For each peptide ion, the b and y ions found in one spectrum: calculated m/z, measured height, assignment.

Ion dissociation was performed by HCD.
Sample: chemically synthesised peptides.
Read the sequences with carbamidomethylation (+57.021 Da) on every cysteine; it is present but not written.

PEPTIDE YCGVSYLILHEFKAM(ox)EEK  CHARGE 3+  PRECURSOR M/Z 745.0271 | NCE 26
147.113:50 y1;
276.155:30 y2;
324.101:230 b2;
381.123:70 b3;
480.191:50 b4;
582.771:50 y9^2;
623.271:20 y5;
639.313:40 y10^2;
695.855:20 y11^2;
752.397:30 y12^2;
833.929:70 y13^2;
843.371:20 b7;
877.445:430 y14^2;
898.434:20 y7;
926.979:120 y15^2;
955.490:1000 y16^2;
956.455:10 b8;
979.463:10 b16^2;
1027.476:20 y8;
1035.505:240 y17^2;
1164.535:40 y9;
1277.620:20 y10

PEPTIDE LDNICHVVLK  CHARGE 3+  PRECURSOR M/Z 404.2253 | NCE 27
147.113:370 y1;
229.118:270 b2;
260.197:280 y2;
298.200:30 y5^2;
343.161:120 b3;
359.265:170 y3;
377.171:20 b6^2;
378.215:170 y6^2;
426.705:20 b7^2;
434.757:230 y7^2;
458.334:140 y4;
491.779:400 y8^2;
549.292:1000 y9^2;
595.393:220 y5;
753.335:20 b6;
755.423:500 y6;
852.403:20 b7;
868.507:100 y7;
951.472:80 b8

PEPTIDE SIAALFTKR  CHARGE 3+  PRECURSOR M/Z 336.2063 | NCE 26
175.119:130 y1;
201.123:200 b2;
272.160:10 b3;
276.169:140 y4^2;
303.214:60 y2;
332.711:590 y5^2;
368.229:390 y6^2;
403.748:970 y7^2;
404.262:790 y3;
460.290:30 y8^2;
551.330:1000 y4;
664.414:540 y5;
735.451:110 y6;
806.488:30 y7

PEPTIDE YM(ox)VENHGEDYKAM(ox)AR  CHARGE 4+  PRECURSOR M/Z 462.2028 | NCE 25
232.618:29 y4^2;
296.665:43 y5^2;
311.106:188 b2;
378.197:913 y6^2;
393.191:29 y3;
395.663:58 b6^2;
398.517:43 y10^3;
410.174:29 b3;
435.711:43 y7^2;
436.531:101 y11^3;
464.229:261 y4;
479.546:116 y12^3;
500.232:29 y8^2;
512.568:1000 y13^3;
528.743:261 y9^2;
539.217:29 b4;
546.209:246 b9^2;
561.580:493 y14^3;
592.324:29 y5;
597.272:43 y10^2;
654.294:101 y11^2;
718.815:101 y12^2

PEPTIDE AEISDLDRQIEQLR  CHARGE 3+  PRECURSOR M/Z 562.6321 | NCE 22
201.087:610 b2;
314.171:100 b3;
401.203:20 b4;
416.262:10 y3;
471.778:20 y7^2;
514.754:20 b9^2;
529.291:50 y8^2;
545.304:50 y4;
571.296:10 b10^2;
585.833:70 y9^2;
643.347:150 y10^2;
658.388:10 y5;
686.863:790 y11^2;
743.405:1000 y12^2;
807.926:40 y13^2

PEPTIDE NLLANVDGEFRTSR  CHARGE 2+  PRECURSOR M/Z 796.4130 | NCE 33
175.119:190 y1;
228.134:480 b2;
262.151:50 y2;
341.218:380 b3;
363.199:80 y3;
412.255:120 b4;
426.720:1000 y7^2;
526.298:50 b5;
533.767:20 y9^2;
590.789:40 y10^2;
625.367:70 b6;
626.307:80 y11^2;
665.841:10 b12^2;
666.368:130 y5;
682.849:170 y12^2;
739.392:50 y13^2;
740.394:110 b7;
852.432:610 y7;
967.459:70 y8;
1066.528:40 y9;
1180.571:50 y10;
1229.627:20 b11;
1251.608:70 y11;
1364.692:20 y12;
1417.707:40 b13